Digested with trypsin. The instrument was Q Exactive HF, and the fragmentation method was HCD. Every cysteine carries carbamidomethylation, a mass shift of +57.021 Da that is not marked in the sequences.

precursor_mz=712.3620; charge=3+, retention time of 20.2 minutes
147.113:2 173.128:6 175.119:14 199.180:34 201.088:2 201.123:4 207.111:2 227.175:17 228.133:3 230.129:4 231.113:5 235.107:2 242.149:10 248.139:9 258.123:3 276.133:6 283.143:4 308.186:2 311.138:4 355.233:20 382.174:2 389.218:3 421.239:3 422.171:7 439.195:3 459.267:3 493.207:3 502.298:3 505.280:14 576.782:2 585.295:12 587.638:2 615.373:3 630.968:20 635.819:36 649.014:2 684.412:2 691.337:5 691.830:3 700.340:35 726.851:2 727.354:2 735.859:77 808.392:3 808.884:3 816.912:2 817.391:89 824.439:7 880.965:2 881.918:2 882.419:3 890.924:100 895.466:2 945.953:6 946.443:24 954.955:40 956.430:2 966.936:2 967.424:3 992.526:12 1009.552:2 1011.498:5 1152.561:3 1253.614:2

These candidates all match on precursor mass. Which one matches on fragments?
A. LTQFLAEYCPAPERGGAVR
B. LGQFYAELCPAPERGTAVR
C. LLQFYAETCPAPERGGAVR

C, LLQFYAETCPAPERGGAVR.

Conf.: confident, 99%
Peak labels: 890.92 -> y16^2+, 817.39 -> y15^2+, 735.86 -> y14^2+, 954.96 -> y17^2+, 635.82 -> y12^2+, 700.34 -> y13^2+, 199.18 -> a2, 946.44 -> y17-17^2+, 355.23 -> b3, 227.18 -> b2, 175.12 -> y1, 505.28 -> y10^2+, 585.30 -> y11^2+, 992.53 -> y10-17, 242.15 -> internal-LQ, 248.14 -> internal-QF-28, 824.44 -> y8-17, 276.13 -> internal-QF, 945.95 -> y17-18^2+, 691.34 -> y13-18^2+, 1011.50 -> y18^2+, 311.14 -> internal-FY, 283.14 -> internal-FY-28, 882.42 -> y16-17^2+, 389.22 -> internal-LQF, 421.24 -> y8^2+, 808.39 -> y15-18^2+, 808.88 -> y15-17^2+, 615.37 -> y6, 1152.56 -> y11-17, 459.27 -> y5, 439.20 -> internal-QFY, 691.83 -> y13-17^2+, 228.13 -> internal-GAV, 502.30 -> b4, 881.92 -> y16-18^2+, 1253.61 -> y12-17, 382.17 -> internal-FYA, 201.09 -> internal-AE, 235.11 -> internal-YA, 1009.55 -> y10, 207.11 -> internal-YA-28, 727.35 -> y14-18^2+ isotope, 576.78 -> y11-17^2+, 726.85 -> y14-18^2+, 895.47 -> y9-17, 308.19 -> y6^2+